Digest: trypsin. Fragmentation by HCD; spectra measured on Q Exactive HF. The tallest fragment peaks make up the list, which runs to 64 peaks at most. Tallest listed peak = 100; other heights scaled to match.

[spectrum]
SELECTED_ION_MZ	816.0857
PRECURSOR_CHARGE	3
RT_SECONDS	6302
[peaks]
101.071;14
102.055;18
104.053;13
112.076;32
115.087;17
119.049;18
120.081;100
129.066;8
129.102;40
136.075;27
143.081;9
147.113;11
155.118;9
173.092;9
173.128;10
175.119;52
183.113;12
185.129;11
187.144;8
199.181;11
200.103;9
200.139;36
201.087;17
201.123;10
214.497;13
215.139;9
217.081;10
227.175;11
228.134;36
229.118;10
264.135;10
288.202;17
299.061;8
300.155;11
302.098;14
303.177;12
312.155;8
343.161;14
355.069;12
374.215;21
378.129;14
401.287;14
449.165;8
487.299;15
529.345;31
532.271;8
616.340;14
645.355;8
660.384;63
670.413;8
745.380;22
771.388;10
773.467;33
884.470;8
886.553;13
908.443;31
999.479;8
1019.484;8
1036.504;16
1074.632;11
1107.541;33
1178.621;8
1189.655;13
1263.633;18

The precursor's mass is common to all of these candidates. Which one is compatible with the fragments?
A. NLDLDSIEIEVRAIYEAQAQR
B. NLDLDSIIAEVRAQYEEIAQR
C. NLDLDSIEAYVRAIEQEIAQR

Selected: B, NLDLDSIIAEVRAQYEEIAQR. For the b and y ions, the match counts are 6 for A, 14 for B and 8 for C.

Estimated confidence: firm
Peaks accounted for: immonium Q at 101.071, immonium E at 102.055, immonium Y at 136.075, y1 at 175.119, a2 at 200.139, b2 at 228.134, AEV internal at 300.155, y2 at 303.177, b3 at 343.161, y3 at 374.215, y4 at 487.299, y5 at 616.340, y6 at 745.380, b7 at 771.388, b8 at 884.470, y7 at 908.443, y8-NH3 at 1019.484, y8 at 1036.504, y9 at 1107.541, y10 at 1263.633
Likely also present: AAFDDAIAELDTLSEESYKDSTLIMQLLR, charge 4, m/z 815.40; its peaks: b2 at 143.081, y2 at 288.202, y3 at 401.287, y4 at 529.345, y5 at 660.384, y6 at 773.467, y7 at 886.553, y9 at 1074.632, y10 at 1189.655